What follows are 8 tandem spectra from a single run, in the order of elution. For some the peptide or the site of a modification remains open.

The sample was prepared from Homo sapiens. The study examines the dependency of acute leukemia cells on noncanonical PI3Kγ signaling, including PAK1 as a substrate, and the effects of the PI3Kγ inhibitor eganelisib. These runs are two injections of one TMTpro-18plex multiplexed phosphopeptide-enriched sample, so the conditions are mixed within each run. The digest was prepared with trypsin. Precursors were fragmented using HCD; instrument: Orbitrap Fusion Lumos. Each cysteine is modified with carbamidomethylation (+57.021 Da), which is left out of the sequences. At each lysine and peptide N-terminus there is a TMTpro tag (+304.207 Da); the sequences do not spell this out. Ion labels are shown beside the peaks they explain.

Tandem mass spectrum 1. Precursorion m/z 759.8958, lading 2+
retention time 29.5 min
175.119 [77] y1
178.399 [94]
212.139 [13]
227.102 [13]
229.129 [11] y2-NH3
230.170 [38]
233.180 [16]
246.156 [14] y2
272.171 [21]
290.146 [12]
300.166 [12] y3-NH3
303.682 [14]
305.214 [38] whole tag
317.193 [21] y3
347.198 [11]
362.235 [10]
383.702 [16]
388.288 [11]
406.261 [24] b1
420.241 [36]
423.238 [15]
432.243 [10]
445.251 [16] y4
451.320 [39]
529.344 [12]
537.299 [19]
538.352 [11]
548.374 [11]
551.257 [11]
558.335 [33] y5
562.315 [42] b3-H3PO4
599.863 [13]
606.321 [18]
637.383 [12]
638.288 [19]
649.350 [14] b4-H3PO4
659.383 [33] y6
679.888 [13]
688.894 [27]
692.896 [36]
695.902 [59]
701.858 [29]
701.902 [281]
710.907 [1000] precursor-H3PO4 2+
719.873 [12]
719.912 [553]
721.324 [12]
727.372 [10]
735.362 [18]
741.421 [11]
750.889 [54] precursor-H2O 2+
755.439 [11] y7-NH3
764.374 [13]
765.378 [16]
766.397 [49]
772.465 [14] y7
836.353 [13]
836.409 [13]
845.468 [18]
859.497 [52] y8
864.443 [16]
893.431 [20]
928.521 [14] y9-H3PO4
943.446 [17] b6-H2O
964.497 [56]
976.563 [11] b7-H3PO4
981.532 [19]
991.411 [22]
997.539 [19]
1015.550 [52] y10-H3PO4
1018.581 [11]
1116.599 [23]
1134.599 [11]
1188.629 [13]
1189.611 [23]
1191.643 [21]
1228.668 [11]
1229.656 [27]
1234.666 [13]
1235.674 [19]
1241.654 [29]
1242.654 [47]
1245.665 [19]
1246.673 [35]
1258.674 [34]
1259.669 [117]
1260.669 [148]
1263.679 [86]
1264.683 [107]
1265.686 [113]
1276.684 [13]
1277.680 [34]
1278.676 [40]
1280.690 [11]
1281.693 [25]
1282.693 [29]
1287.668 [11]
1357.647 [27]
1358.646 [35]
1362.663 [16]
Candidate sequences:
- TSS(ph)SITLQAAR 80%
- TS(ph)SSITLQAAR 20%
Measured neutral mass: 1517.777 Da

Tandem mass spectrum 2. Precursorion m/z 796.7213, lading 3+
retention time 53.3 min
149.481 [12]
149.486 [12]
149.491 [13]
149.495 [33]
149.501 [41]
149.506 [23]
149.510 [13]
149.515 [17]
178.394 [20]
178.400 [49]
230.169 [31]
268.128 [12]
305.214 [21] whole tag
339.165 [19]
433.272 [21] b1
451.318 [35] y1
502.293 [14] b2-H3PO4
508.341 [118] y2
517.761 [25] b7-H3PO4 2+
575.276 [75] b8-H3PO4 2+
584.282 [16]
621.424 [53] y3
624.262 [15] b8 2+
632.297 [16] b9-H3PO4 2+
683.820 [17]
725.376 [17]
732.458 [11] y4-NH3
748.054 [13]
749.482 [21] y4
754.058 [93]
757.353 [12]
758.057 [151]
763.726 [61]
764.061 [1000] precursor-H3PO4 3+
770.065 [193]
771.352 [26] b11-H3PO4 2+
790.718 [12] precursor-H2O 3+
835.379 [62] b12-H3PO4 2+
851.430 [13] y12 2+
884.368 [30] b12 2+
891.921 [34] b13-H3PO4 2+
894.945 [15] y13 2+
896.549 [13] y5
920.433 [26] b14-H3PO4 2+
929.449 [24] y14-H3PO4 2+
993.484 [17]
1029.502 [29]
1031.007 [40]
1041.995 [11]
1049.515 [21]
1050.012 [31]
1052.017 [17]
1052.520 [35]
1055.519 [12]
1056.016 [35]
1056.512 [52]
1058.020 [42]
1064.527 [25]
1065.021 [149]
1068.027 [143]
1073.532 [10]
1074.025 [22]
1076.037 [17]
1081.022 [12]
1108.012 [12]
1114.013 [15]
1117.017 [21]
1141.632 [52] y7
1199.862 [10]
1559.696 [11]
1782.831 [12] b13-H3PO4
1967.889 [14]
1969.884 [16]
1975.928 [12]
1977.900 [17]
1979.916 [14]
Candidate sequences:
- QS(ph)SSSRDDNMFQIGK 90%
- QSS(ph)SSRDDNMFQIGK 5%
Formula: C84[13C]14H161N24[15N]4O36PS; Precursor error: -0.7 ppm; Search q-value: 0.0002; Measured neutral mass: 2387.142 Da; Residues the ladder does not order: S4-D8, N9-M10

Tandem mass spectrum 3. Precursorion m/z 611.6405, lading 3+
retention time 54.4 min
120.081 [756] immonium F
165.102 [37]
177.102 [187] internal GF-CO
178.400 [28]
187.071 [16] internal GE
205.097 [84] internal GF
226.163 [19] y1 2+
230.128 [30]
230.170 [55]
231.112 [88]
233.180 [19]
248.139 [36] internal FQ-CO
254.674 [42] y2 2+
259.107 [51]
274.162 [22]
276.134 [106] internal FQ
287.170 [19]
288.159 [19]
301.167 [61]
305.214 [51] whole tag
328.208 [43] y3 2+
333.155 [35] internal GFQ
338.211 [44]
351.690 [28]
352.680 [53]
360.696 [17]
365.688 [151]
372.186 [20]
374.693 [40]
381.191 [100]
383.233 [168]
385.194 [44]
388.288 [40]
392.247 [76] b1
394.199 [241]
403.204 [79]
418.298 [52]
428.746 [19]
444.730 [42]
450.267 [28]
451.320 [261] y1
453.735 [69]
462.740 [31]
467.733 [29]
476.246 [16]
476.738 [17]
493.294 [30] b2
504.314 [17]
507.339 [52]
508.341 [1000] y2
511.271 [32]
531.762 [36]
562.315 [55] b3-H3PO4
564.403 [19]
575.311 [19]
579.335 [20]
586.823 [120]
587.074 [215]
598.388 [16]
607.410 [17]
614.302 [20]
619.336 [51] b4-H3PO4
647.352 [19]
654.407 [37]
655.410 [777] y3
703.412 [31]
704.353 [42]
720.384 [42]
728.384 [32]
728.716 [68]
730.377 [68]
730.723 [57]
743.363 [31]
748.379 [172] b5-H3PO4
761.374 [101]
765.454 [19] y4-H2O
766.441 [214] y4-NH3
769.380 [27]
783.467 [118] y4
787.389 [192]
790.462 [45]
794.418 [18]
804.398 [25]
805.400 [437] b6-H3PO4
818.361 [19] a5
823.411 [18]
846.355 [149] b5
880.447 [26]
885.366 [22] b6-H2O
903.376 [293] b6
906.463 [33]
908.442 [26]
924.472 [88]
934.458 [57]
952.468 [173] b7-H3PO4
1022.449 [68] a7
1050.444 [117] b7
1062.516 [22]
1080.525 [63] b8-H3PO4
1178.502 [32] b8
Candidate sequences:
- STS(ph)GEGFQFGK 95%
Formula: C66[13C]14H124N15[15N]4O27P; Precursor error: -0.3 ppm; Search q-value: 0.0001; Measured neutral mass: 1831.900 Da; Residues the ladder does not order: S3-E5

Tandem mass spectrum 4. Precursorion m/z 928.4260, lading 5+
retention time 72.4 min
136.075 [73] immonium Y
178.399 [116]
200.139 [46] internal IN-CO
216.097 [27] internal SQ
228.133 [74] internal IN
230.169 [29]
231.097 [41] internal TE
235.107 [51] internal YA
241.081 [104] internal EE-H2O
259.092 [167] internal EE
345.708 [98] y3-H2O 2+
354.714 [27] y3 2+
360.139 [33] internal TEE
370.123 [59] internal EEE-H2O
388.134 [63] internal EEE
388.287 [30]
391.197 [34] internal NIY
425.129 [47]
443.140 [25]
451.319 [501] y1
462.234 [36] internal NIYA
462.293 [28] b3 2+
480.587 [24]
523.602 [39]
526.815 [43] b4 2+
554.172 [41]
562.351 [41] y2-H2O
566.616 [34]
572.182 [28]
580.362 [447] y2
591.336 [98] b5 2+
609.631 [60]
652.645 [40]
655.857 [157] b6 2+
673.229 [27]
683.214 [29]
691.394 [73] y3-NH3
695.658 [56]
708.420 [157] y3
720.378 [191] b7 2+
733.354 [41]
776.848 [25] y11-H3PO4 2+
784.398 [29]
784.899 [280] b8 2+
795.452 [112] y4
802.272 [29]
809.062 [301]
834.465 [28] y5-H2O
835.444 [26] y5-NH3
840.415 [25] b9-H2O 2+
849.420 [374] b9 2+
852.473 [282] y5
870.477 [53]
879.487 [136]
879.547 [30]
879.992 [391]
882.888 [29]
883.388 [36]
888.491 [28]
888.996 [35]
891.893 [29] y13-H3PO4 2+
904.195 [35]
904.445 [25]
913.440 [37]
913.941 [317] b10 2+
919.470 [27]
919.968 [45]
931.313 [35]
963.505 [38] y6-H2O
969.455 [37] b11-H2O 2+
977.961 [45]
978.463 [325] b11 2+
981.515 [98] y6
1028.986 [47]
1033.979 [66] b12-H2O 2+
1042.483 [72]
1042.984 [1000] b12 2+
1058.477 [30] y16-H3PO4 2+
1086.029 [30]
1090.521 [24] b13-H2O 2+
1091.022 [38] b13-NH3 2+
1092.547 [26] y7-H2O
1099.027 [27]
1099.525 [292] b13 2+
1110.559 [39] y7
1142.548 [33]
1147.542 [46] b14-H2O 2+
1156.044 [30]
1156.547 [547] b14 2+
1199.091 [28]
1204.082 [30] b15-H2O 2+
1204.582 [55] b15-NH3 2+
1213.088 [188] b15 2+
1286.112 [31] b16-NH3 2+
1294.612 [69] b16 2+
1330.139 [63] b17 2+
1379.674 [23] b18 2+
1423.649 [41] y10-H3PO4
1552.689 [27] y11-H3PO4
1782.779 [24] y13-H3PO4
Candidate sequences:
- GEKEEEEEEEEEINIYAVTEEES(ph)DEEGSQEK 95%
- GEKEEEEEEEEEINIYAVT(ph)EEESDEEGSQEK 5%
Formula: C172[13C]21H301N38[15N]6O84P; Precursor error: +0.8 ppm; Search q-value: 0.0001; Measured neutral mass: 4637.094 Da; Residues the ladder does not order: G1-K3, T19-D24

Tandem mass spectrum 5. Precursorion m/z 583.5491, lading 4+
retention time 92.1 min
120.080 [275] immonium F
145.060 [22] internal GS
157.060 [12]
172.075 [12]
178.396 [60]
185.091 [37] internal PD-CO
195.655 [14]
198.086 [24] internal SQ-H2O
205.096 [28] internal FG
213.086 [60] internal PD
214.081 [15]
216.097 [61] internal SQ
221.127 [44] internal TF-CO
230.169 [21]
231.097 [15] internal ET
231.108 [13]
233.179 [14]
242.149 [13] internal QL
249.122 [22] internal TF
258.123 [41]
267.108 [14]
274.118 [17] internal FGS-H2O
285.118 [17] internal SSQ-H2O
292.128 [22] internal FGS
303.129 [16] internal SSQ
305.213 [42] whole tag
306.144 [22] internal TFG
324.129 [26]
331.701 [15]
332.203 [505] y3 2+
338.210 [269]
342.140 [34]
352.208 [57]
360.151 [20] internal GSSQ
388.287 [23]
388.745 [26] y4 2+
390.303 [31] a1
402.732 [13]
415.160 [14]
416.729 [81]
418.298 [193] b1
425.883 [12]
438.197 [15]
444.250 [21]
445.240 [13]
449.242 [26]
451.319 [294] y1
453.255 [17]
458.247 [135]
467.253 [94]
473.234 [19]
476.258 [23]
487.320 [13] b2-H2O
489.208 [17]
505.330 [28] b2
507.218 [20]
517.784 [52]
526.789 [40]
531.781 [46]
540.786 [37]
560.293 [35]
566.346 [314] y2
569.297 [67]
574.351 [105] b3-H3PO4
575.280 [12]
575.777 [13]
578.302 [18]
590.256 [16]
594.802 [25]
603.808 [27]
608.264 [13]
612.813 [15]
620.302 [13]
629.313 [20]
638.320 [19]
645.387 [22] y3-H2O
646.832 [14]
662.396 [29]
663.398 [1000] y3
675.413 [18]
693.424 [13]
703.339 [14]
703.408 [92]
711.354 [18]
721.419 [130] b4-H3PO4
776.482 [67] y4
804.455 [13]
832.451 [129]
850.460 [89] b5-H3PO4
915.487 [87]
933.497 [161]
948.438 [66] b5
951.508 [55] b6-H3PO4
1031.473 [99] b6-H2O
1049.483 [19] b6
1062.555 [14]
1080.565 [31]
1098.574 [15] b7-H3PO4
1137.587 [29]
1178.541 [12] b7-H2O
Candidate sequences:
- ISS(ph)FETFGSSQLPDK 95%
Formula: C89[13C]14H162N19[15N]4O35P; Precursor error: -0.8 ppm; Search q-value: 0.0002; Measured neutral mass: 2330.167 Da; Residues the ladder does not order: S3-E5, F7-Q11

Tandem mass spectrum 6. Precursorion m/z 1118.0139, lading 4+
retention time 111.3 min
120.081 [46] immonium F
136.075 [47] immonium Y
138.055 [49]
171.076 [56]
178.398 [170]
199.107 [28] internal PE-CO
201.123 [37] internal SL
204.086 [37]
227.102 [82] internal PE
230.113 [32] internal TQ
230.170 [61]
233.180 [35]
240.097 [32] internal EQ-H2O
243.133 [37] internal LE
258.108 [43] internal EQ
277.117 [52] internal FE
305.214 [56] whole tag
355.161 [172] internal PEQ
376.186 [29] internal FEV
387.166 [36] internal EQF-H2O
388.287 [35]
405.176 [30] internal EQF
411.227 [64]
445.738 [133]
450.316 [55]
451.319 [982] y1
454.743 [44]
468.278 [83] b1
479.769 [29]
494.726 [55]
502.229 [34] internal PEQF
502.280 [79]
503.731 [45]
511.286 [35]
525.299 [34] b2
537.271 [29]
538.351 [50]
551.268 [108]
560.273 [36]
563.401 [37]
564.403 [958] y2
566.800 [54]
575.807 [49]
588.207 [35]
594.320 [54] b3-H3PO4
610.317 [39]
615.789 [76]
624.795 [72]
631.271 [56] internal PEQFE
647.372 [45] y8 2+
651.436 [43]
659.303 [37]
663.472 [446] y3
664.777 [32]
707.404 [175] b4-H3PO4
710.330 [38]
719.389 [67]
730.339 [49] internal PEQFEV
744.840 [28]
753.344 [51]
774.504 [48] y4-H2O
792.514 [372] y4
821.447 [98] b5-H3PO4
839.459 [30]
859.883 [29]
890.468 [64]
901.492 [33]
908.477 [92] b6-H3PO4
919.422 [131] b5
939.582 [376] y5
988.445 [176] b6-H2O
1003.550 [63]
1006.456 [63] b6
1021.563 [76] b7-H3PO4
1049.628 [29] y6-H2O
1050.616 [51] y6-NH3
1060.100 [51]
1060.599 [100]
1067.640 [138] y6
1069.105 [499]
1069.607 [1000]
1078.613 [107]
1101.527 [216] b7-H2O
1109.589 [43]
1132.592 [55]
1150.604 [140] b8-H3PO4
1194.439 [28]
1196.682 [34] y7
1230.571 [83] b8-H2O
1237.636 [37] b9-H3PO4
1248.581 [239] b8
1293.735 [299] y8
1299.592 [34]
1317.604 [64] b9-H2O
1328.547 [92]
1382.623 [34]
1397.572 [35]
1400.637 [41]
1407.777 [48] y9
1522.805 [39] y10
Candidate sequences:
- YGS(ph)LNSLESTS(ph)SSGIGSYSTQMSGTDNPEQFEVLK 25%
- YGS(ph)LNSLES(ph)TSSSGIGSYSTQMSGTDNPEQFEVLK 20%
- YGS(ph)LNSLEST(ph)SSSGIGSYSTQMSGTDNPEQFEVLK 20%
- YGS(ph)LNSLESTSS(ph)SGIGSYSTQMSGTDNPEQFEVLK 5%
- anything else 30%
Measured neutral mass: 4468.026 Da

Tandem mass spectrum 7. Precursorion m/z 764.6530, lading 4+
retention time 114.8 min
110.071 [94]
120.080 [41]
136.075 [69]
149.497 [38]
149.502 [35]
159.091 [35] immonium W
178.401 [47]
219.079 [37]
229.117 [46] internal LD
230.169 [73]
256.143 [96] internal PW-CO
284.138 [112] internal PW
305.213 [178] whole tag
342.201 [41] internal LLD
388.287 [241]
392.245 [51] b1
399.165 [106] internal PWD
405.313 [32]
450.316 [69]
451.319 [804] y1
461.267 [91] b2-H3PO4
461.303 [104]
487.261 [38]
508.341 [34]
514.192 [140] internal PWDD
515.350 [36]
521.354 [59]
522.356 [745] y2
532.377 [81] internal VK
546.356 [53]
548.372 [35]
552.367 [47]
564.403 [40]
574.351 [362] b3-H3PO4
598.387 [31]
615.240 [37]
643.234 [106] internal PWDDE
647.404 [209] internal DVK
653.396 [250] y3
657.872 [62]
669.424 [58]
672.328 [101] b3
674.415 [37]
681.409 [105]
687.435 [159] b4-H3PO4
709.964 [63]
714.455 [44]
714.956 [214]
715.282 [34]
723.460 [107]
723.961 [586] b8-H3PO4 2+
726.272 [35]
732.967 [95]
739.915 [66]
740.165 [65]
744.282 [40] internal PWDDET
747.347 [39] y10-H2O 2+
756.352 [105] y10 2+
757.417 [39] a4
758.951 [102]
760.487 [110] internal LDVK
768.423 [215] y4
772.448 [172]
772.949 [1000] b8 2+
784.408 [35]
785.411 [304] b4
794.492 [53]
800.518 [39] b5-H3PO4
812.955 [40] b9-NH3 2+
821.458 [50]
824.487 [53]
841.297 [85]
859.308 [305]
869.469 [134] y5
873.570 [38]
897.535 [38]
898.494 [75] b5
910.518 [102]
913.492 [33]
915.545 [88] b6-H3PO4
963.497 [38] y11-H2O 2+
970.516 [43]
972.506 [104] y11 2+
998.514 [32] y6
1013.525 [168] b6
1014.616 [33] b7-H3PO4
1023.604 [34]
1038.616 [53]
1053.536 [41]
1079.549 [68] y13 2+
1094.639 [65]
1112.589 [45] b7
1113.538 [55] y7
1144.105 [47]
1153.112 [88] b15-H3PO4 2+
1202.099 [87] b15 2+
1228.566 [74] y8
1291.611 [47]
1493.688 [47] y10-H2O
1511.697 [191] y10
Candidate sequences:
- SS(ph)ILLDVKPWDDETDMAK 98%
Formula: C114[13C]21H219N24[15N]6O44PS; Precursor error: +0.7 ppm; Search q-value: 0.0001; Measured neutral mass: 3054.583 Da; Residues the ladder does not order: S2-I3, P9-W10

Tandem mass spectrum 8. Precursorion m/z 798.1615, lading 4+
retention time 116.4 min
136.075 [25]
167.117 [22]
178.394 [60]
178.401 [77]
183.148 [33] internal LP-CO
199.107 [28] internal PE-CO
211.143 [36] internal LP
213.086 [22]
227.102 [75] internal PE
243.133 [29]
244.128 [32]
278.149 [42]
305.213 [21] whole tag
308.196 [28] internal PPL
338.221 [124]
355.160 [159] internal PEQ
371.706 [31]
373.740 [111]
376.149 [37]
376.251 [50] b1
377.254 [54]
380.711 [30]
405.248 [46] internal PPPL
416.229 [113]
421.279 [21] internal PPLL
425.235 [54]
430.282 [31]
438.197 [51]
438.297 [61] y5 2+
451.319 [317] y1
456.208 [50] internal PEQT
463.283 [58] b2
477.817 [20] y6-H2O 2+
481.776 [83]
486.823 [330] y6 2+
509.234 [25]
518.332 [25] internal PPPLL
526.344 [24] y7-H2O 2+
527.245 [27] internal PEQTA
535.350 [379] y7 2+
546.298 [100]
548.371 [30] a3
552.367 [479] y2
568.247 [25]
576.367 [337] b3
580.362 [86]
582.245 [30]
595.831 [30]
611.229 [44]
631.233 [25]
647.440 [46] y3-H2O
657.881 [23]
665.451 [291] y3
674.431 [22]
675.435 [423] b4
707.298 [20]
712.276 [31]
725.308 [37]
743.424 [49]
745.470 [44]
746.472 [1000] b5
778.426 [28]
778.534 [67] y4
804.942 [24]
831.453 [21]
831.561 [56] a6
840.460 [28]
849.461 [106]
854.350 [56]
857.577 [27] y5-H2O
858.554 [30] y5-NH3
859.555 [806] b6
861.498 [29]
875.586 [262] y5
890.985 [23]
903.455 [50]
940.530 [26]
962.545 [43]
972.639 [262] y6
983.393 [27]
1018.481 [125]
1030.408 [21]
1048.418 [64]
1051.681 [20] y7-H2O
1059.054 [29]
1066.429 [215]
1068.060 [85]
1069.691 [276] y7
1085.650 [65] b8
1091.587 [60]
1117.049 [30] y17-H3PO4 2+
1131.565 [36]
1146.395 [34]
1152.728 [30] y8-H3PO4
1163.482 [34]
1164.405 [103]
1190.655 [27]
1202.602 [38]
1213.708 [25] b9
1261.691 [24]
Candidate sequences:
- ASLVALPEQTAS(ph)EEET(ph)PPPLLTK 75%
- ASLVALPEQT(ph)AS(ph)EEETPPPLLTK 15%
- ASLVALPEQT(ph)ASEEET(ph)PPPLLTK 10%
Measured neutral mass: 3188.617 Da